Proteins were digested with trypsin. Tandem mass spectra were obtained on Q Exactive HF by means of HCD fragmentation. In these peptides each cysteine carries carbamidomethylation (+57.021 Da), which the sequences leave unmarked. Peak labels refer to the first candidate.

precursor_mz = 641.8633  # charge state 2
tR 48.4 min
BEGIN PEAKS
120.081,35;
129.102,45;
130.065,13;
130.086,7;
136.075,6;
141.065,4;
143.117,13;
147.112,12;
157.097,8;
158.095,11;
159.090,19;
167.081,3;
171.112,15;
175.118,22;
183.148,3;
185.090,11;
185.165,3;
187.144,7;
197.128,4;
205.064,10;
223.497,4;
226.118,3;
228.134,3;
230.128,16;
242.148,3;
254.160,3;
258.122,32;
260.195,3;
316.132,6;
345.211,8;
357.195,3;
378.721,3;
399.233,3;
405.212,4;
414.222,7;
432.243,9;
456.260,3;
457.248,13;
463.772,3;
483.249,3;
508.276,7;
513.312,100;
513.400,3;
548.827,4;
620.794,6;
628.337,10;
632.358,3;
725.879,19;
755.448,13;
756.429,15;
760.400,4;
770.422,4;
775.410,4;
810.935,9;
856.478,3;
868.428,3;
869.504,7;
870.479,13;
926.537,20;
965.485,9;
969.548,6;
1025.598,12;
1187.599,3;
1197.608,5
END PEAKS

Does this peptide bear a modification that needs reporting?
No, none.

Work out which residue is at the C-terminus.
Arginine (R).

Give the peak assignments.
175.118 y1 | 513.312 y4 | 628.337 y5 | 756.429 y6 | 378.721 y6++ | 869.504 y7 | 926.537 y8 | 463.772 y8++ | 1025.598 y9 | 548.827 y10++ | 258.122 b2 | 357.195 b3 | 414.222 b4 | 770.422 b7 | 158.095 y1-NH3 | 399.233 y3-NH3 | 230.128 a2 | 129.102 internal-VG-CO | 143.117 internal-AV-CO | 157.097 internal-VG | 171.112 internal-AV | 226.118 internal-PQ | 228.134 internal-AVG | 242.148 internal-QI | 159.090 imm(W)

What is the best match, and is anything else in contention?
1. WAVGIKDPQIR, probability 99%

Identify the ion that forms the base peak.
The peak at m/z 513.312 is the ion y4, which here means the last 4 residues (PQIR), charge 1+.